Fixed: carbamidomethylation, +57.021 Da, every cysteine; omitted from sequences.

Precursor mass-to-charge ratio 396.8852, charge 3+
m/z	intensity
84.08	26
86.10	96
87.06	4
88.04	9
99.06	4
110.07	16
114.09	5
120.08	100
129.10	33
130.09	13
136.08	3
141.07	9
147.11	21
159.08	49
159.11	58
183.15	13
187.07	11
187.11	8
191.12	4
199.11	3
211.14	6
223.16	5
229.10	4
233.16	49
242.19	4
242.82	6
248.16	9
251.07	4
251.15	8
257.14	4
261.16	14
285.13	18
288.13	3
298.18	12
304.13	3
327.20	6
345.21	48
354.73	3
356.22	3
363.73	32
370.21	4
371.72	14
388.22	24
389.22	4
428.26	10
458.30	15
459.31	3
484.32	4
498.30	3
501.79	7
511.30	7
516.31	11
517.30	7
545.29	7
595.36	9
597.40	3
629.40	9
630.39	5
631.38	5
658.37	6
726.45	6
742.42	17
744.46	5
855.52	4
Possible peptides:
* DAFLFHIPTK 99%
Chemical formula: C58H85N13O14; Monoisotopic mass: 1187.6339 Da; Precursor mass error: -0.1 ppm; Intensity explained: 72%; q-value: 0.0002; Stretches of unproven order: D1-A2
Fragment ions:
147.11 → y1 +K
248.16 → y2 +T
345.21 → y3 +P
458.30 → y4 +I
595.36 → y5 +H
298.18 → y5++
742.42 → y6 +F
371.72 → y6++
428.26 → y7++ +L
501.79 → y8++ +F
187.07 → b2 +DA
129.10 → y1-H2O
130.09 → y1-NH3
327.20 → y3-H2O
88.04 → a1
159.08 → a2
183.15 → internal IP-CO
199.11 → internal PT
211.14 → internal IP
223.16 → internal HI-CO
233.16 → internal FL-CO
251.15 → internal HI
257.14 → internal FH-CO
261.16 → internal FL
285.13 → internal FH
511.30 → internal LFHI
545.29 → internal FLFH
84.08 → K-NH3 immonium
86.10 → L/I immonium
110.07 → H immonium
120.08 → F immonium

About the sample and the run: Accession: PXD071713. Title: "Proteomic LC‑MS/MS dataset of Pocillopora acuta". Species of origin: Pocillopora acuta. Experimental condition: material: whole larvae (pool of 10); time: stage 4 settler. Digested with trypsin. Run on Q Exactive HF, fragmented with HCD.